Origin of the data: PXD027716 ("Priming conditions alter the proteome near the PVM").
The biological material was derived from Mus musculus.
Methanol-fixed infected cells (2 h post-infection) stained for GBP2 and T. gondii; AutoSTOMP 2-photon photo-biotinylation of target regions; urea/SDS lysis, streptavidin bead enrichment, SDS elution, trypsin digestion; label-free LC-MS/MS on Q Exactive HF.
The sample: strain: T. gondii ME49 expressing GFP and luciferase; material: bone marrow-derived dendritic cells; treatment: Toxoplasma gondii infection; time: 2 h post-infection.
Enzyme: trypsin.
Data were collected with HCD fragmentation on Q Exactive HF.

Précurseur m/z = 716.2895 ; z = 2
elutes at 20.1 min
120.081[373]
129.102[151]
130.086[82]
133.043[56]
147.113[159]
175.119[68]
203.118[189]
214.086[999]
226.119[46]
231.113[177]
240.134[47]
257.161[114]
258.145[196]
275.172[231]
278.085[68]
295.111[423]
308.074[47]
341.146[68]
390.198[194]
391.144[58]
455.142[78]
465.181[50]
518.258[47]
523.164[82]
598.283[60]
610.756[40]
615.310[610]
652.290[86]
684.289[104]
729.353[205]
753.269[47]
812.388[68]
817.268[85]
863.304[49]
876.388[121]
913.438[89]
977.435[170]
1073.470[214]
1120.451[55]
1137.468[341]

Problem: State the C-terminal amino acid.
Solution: K (lysine).

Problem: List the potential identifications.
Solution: FM(ox)C(cam)TM(ox)NPQDQK, 0.99

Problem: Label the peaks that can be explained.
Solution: {"120.081": "immonium F", "129.102": "y1-H2O", "130.086": "y1-NH3", "133.043": "immonium C(cam)", "147.113": "y1", "226.119": "PQ internal", "231.113": "b2-CH4SO", "257.161": "y2-H2O", "258.145": "y2-NH3", "275.172": "y2", "295.111": "b2", "308.074": "M(ox)C(cam) internal", "341.146": "PQD internal", "390.198": "y3", "391.144": "b3-CH4SO", "455.142": "b3", "518.258": "y4", "523.164": "C(cam)TM(ox)N internal", "598.283": "y5-NH3", "615.310": "y5", "684.289": "precursor-CH4SO²⁺", "729.353": "y6", "753.269": "b6-CH4SO", "812.388": "y7-CH4SO", "817.268": "b6", "876.388": "y7", "913.438": "y8-CH4SO", "977.435": "y8", "1073.470": "y9-CH4SO", "1137.468": "y9"}